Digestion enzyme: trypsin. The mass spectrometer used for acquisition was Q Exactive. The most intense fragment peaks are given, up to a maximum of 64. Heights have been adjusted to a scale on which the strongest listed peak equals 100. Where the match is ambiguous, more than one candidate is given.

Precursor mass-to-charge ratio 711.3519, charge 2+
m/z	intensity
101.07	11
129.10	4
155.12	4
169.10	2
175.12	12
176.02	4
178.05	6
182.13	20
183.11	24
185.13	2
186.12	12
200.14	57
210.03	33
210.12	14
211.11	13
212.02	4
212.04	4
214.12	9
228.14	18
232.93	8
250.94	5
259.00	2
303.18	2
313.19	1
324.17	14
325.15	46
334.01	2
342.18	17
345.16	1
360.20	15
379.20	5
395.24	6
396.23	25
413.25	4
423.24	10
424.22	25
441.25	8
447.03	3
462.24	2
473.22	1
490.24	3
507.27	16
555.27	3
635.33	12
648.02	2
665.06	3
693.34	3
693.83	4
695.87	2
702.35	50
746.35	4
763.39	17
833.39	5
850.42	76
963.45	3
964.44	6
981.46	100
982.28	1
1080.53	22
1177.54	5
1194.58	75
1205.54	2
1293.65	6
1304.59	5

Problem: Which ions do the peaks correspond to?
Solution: [(175.12, "y1"), (303.18, "y2"), (360.20, "y3"), (507.27, "y4"), (635.33, "y5"), (763.39, "y6"), (850.42, "y7"), (981.46, "y8"), (1080.53, "y9"), (1194.58, "y10"), (1293.65, "y11"), (228.14, "b2"), (342.18, "b3"), (441.25, "b4"), (490.24, "y4-NH3"), (833.39, "y7-NH3"), (963.45, "y8-H2O"), (964.44, "y8-NH3"), (210.12, "b2-H2O"), (211.11, "b2-NH3"), (324.17, "b3-H2O"), (325.15, "b3-NH3"), (423.24, "b4-H2O"), (424.22, "b4-NH3"), (555.27, "b5-NH3"), (101.07, "a1"), (200.14, "a2"), (413.25, "a4"), (702.35, "precursor-H2O²⁺"), (186.12, "int VN-CO"), (214.12, "int VN"), (313.19, "int VNV"), (345.16, "int NVM")]

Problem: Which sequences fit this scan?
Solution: QVNVMSQQFGQR, 99%

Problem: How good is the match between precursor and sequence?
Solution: From the calculated m/z, 711.3513, an error of +0.8 ppm follows.

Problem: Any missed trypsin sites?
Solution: None were missed.

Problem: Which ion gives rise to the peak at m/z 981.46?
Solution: At m/z 981.46: y8, corresponding to the last 8 residues (MSQQFGQR), charge 1+.

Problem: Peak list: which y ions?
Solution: y1, y2, y3, y4, y5, y6, y7, y8, y9, y10 and y11.